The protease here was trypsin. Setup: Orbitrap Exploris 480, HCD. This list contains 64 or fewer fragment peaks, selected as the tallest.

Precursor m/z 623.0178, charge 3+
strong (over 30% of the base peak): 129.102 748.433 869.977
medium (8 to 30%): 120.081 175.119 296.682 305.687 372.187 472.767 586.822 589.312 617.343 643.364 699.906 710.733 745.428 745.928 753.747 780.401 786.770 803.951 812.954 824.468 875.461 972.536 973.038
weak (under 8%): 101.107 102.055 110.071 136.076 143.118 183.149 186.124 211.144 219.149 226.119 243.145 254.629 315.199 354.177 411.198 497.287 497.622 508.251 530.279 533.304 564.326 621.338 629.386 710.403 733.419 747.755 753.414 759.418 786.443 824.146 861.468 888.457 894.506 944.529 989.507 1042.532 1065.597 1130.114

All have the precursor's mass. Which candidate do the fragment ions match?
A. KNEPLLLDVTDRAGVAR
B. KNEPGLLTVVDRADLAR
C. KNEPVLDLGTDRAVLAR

A: KNEPLLLDVTDRAGVAR. How many b and y ions match? 14 for A, 7 for B and 7 for C.

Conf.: confident
Matched peaks:
y14^2+	748.433
y16^2+	869.977
y15^2+	812.954
y9^2+	472.767
precursor-NH3^3+	617.343
y12^2+	643.364
y1	175.119
y13^2+	699.906
y11^2+	586.822
b3	372.187
y15-H2O^2+	803.951
b2-NH3	226.119
y9	944.529
b3-H2O	354.177
int PL-CO	183.149
int PL	211.144
y6^2+	315.199
y10-NH3	1042.532
y16-NH3^2+	861.468
y6	629.386
y10^2+	530.279
a1	101.107
b2	243.145
Imm-E	102.055